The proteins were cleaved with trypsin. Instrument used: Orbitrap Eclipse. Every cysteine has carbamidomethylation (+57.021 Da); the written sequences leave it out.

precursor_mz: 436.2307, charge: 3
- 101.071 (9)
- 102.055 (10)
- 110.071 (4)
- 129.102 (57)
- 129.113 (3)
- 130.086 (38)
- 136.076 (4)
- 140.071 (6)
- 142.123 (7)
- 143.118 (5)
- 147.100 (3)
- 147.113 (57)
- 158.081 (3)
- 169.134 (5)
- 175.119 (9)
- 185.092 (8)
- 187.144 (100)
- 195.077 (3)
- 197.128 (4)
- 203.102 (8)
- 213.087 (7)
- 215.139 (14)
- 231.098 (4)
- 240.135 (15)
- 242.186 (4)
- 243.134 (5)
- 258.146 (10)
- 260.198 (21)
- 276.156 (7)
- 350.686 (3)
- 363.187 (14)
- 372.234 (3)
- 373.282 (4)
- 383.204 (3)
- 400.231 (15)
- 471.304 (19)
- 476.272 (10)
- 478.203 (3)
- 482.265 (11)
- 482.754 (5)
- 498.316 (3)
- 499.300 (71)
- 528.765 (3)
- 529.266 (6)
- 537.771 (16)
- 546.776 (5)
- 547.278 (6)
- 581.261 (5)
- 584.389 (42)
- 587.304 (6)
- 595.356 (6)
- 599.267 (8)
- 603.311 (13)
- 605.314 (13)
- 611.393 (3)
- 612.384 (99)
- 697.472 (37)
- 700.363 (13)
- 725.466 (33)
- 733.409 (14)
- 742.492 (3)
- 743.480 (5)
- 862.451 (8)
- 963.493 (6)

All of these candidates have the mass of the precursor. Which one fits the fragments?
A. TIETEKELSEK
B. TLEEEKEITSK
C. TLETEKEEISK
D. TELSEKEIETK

Choose A, TIETEKELSEK. Match counts for b and y ions: 11 for A, 5 for B, 9 for C and 4 for D.

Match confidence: 0.99
Matched peaks: y1 at 147.113; y2 at 276.156; y3 at 363.187; y4 at 476.272; y5 at 605.314; y6 at 733.409; y7 at 862.451; y8 at 963.493; y9^2 at 546.776; y10^2 at 603.311; b2 at 215.139; y1-H2O at 129.102; y1-NH3 at 130.086; y2-H2O at 258.146; y5-H2O at 587.304; y9-H2O^2 at 537.771; b2-H2O at 197.128; a2 at 187.144; E immonium at 102.055; y9^2 13C at 547.278